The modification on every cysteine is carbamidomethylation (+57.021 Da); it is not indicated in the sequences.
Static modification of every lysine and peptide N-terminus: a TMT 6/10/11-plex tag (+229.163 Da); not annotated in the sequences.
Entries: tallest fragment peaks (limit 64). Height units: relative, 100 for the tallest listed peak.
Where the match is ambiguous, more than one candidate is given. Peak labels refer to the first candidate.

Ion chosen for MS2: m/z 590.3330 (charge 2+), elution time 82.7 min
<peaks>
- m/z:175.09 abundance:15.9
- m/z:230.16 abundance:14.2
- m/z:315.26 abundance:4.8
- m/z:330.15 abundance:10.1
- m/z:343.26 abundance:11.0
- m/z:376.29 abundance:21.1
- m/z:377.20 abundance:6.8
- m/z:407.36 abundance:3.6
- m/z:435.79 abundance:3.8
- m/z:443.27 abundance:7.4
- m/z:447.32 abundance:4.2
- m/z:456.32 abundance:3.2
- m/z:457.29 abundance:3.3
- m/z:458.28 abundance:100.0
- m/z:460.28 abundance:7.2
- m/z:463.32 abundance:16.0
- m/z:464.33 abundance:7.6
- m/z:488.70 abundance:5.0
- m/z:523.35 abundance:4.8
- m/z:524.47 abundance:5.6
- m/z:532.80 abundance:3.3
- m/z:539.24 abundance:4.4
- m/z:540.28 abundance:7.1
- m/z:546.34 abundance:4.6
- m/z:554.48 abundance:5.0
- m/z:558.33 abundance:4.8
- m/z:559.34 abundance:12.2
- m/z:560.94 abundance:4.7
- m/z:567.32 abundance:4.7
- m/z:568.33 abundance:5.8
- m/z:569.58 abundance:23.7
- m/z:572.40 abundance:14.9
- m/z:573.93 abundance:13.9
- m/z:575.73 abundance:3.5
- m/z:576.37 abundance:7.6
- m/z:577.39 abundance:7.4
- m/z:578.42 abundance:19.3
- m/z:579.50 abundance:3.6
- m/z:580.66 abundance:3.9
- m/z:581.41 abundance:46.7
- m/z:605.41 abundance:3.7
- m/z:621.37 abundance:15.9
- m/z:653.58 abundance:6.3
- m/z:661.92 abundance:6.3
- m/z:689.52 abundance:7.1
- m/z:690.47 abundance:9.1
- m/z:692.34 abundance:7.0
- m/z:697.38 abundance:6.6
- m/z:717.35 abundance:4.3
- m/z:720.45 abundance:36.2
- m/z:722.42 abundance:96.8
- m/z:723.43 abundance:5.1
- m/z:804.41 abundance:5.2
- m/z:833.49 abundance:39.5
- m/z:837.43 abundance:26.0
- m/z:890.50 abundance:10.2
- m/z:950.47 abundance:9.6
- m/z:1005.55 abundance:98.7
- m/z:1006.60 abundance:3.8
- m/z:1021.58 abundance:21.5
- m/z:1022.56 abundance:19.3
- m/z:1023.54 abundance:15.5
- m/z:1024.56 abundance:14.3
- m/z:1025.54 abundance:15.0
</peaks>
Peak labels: 175.09 y1, 460.28 y4, 559.34 y5, 722.42 y6, 837.43 y7, 343.26 b1, 458.28 b2, 621.37 b3, 720.45 b4, 833.49 b5, 890.50 b6, 1005.55 b7, 330.15 y3-NH3, 443.27 y4-NH3, 315.26 a1, 581.41 prec-H2O^2, 723.43 y6 13C, 1006.60 b7 13C
Peptide: LDYVLGDR
Reliability: 99%
Could also be: none in contention
Modifications: only the fixed ones | Precursor mass error: +1.4 ppm | Bond coverage: 7 of 7 | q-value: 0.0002 | Protein match: DNA-(apurinic or apyrimidinic site) endonuclease 2 (APEX2, Q9UBZ4) | Location: 276-283 | Protein's organism: Homo sapiens | Neutral mass: 1178.651 Da | Order not shown by the fragments: none

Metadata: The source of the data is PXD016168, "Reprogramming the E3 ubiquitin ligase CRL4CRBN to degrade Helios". Taxonomy: Homo sapiens. Sample conditions: run type: fraction series; strain: Jurkat; material: cells; health: T-cell acute lymphoblastic leukemia cell line; time: 4 hours; tmt channels: vehicle (DMSO) x3, ALV1 1 µM, ALV2 1 µM; fraction: 3. Protease used: trypsin. Precursors were fragmented using CID; instrument: Orbitrap Fusion Lumos. Fragment m/z values are accurate only to about 0.5.